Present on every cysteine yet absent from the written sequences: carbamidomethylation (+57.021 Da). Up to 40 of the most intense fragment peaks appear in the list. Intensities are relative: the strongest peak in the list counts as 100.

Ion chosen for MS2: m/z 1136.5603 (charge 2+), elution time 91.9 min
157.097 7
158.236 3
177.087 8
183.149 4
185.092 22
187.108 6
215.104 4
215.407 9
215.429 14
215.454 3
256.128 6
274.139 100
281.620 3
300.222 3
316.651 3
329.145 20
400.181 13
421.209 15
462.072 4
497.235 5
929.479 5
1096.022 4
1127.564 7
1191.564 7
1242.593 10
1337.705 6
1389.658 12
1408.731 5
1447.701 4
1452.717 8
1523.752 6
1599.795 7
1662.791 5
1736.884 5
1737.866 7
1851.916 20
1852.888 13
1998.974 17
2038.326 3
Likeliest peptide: DVNAPLPTPFKVEDNVDFPSA
Certainty: 0.99
Close rivals: n/a
Elemental formula: C103H154N24O34
Precursor mass error: +0.1 ppm
Explained intensity: 67%
Protein: 26S proteasome regulatory subunit RPN2 (RPN2, A6ZVJ8)
Location: 925-945
Observed mass: 2271.106 Da
Residues the ladder does not order: D1-V2, P7-E13, N15-V16, S20-A21
Peaks accounted for: y2+ (177.087), y3+ (274.139), y4+ (421.209), y15+ (1662.791), b2+ (215.104), b3+ (329.145), b4+ (400.181), b5+ (497.235), b13+ (1408.731), b14+ (1523.752), b16+ (1736.884), b17+ (1851.916), b18+ (1998.974), y3-H2O+ (256.128), a2+ (187.108), precursor-H2O++ (1127.564), int(PS-CO) (157.097), int(PS) (185.092)

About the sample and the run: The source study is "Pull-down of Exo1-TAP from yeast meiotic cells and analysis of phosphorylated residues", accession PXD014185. Species: Saccharomyces cerevisiae. Proteins were subjected to digestion with trypsin. MS instrument: Q Exactive HF-X | fragmentation: HCD.